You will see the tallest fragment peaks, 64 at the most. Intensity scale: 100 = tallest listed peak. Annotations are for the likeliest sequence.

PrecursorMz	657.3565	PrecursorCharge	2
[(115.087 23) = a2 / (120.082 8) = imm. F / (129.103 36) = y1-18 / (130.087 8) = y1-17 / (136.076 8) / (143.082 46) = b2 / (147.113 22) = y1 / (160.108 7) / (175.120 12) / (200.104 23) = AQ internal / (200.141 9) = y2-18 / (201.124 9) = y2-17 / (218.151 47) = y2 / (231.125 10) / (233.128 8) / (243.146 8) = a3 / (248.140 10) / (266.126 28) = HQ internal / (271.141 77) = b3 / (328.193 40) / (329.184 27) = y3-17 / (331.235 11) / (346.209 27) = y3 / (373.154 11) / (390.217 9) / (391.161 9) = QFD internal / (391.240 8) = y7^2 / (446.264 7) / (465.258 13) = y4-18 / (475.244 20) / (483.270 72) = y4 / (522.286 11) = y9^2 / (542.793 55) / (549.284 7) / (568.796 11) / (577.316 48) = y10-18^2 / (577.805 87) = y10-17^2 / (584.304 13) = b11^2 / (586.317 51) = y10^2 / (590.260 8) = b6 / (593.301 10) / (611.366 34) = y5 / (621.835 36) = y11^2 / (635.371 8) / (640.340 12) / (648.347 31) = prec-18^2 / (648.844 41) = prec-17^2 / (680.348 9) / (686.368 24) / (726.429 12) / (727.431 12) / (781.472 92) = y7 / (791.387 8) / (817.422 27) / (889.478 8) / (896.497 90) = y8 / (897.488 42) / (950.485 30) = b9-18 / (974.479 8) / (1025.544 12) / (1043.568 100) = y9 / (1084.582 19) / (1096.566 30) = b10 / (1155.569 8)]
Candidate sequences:
- AAQFDGLKHQAK: firm, 99%
Modifications: none
Chemical formula: C58H92N18O17
Calculated monoisotopic mass: 1312.6888 Da
Backbone bonds with an ion: 11 of 11
Source protein: Protein-arginine deiminase type-1 (PADI1, Q9ULC6)
Residues: 513-524
Species: Homo sapiens
Observed mass: 1312.698 Da
Order not shown by the fragments: none

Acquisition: The sample derives from Homo sapiens. Fragment ions were generated by HCD.